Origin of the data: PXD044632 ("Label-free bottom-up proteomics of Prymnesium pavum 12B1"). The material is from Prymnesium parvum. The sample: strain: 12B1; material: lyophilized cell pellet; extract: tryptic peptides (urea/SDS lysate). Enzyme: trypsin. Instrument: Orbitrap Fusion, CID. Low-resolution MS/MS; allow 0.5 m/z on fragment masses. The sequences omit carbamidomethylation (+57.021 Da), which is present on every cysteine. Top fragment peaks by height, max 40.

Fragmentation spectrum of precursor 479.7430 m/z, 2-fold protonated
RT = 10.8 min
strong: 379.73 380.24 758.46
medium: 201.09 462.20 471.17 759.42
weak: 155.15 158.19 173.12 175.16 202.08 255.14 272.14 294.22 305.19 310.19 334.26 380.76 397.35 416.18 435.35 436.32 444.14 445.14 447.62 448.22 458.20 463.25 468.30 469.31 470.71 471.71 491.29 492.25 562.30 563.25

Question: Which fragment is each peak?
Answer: {"y3": 305.19, "y5": 491.29, "y6": 562.30, "y8": 758.46, "y8++": 379.73, "b2": 201.09, "b5": 468.30, "y4-H2O": 416.18, "a2": 173.12, "prec-H2O++": 470.71, "b5 isotope": 469.31, "y5 isotope": 492.25, "y6 isotope": 563.25, "y8 isotope": 759.42}

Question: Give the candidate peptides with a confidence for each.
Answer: AEPVAGEGTK
Estimated confidence: high

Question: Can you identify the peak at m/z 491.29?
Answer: The peak at m/z 491.29 is the ion y5, which here means the last 5 residues (GEGTK), charge 1+.

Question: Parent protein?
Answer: alanine--glyoxylate transaminase (AB1Y20_022854, A0AB34JE10), residues 145 to 154.

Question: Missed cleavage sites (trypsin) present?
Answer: Count: 0.